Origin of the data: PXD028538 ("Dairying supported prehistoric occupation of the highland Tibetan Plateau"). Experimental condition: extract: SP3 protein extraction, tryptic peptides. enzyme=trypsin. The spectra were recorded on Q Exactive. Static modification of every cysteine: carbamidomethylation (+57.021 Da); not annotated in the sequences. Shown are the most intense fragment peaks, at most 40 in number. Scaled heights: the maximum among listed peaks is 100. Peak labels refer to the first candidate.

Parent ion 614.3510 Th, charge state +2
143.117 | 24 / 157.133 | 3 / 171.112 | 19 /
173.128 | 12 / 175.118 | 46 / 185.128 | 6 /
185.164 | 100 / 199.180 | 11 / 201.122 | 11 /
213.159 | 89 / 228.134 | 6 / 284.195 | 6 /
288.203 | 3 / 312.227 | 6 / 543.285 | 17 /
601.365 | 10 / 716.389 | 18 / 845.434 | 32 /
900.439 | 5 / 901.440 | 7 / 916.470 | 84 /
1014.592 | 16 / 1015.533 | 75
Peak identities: 143.117 -> int. VA-CO; 157.133 -> int. AL-CO; 171.112 -> int. VA; 175.118 -> y1; 185.128 -> int. AL; 185.164 -> a2; 213.159 -> b2; 284.195 -> int. LVA; 288.203 -> y2; 312.227 -> b3; 601.365 -> y5; 716.389 -> y6; 845.434 -> y7; 916.470 -> y8; 1015.533 -> y9
Potential peptides:
1. VLVAEDEALIR (0.99)
Modifications: none | Calculated mass: 1226.6871 Da | Precursor mass error: +0.3 ppm | Intensity explained: 86% | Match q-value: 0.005 | Precursor neutral mass: 1226.687 Da | Stretches of unproven order: V1-L2, E7-L9